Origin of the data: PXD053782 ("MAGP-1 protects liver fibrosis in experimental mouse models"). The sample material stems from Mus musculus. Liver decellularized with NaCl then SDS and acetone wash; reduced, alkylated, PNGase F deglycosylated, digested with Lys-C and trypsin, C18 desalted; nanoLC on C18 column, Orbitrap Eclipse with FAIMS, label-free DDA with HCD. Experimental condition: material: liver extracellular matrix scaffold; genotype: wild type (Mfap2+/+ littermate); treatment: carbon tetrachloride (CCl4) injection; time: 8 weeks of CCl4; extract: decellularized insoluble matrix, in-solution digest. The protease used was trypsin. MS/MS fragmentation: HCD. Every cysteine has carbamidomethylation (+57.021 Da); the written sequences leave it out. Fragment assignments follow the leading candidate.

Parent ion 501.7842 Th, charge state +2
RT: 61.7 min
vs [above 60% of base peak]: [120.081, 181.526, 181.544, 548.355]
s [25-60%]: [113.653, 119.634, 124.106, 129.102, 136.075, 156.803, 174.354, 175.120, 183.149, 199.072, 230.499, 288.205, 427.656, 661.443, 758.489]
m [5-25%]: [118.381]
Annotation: y1 (175.120), y2 (288.205), y4 (548.355), y5 (661.443), y6 (758.489), imm. F (120.081)
Putative IDs: {"EDPLFIIR": 0.99}
Monoisotopic mass: 1001.5546 Da | Precursor error: -0.7 ppm | Matched intensity: 41% | Measured neutral mass: 1001.554 Da | Order not shown by the fragments: E1-D2, F5-I6